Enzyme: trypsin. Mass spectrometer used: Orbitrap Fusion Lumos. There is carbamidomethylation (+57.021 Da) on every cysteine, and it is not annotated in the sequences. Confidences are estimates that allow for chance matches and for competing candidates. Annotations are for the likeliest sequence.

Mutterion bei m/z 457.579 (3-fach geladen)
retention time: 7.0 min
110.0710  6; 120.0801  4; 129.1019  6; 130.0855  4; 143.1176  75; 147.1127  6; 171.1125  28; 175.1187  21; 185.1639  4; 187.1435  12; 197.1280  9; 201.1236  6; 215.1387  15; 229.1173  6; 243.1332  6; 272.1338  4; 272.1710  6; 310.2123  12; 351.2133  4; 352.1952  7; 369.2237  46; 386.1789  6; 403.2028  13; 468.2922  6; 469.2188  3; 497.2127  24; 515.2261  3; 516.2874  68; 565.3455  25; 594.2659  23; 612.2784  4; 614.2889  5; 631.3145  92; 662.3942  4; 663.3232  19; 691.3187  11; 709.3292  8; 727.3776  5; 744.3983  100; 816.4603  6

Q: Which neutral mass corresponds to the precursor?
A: Computed: 1369.715 Da. Method: (m/z − 1.00728) × 3.

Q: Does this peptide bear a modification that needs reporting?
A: None.

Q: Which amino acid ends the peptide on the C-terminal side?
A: R, arginine.

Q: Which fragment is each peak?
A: 175.1187: y(1), 272.1710: y(2), 369.2237: y(3), 468.2922: y(4), 565.3455: y(5), 662.3942: y(6), 515.2261: b(4), 612.2784: b(5), 709.3292: b(6), 351.2133: y(3)-H2O, 352.1952: y(3)-NH3, 497.2127: b(4)-H2O, 594.2659: b(5)-H2O, 691.3187: b(6)-H2O, 386.1789: int(TFH), 110.0710: immonium H, 120.0801: immonium F

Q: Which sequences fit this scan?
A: ETFHPPPPVPPR
Certainty: near certain, 99%

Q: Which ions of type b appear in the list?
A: b4, b5 and b6.

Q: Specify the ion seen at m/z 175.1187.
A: m/z 175.1187 = y(1); the last residue (R), charge 1+.